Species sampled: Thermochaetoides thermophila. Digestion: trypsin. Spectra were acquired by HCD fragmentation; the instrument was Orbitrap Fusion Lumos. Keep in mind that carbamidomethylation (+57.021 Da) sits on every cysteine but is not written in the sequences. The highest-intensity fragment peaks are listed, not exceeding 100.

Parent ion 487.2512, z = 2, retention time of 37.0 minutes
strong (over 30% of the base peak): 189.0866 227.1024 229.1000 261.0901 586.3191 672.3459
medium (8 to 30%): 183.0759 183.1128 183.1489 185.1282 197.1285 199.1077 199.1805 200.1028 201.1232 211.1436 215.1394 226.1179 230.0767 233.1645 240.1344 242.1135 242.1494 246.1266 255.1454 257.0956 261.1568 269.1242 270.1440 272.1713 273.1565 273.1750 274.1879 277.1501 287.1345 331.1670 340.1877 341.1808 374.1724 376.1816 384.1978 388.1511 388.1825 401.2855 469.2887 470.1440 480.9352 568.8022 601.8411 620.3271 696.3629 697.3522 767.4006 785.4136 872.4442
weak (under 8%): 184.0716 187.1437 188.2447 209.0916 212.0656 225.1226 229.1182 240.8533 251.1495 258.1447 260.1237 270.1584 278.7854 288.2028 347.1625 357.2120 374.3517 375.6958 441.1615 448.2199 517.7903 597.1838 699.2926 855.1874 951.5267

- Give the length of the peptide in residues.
  It has 9 residues.

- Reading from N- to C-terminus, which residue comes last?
  K, lysine.

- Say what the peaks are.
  [(261.1568, "y2 +NK"), (376.1816, "y3 +D"), (586.3191, "y5 +PL"), (785.4136, "y7 +AQ"), (872.4442, "y8 +S"), (189.0866, "b2 +TS"), (260.1237, "b3 +A"), (388.1825, "b4 +Q"), (696.3629, "y6-H2O"), (697.3522, "y6-NH3"), (767.4006, "y7-H2O"), (242.1135, "b3-H2O"), (269.1242, "int(SAQ-H2O)"), (287.1345, "int(SAQ)")]

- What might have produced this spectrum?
  TSAQPLDNK
How sure: 0.99

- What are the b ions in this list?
  b2, b3 and b4.

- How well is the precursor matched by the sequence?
  The computed m/z is 487.2511; the error is therefore +0.2 ppm.

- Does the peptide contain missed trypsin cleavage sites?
  No site was missed.

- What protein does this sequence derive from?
  ATP synthase subunit 5, mitochondrial (CTHT_0005850, G0RY90, Chaetomium thermophilum), residues 154 to 162.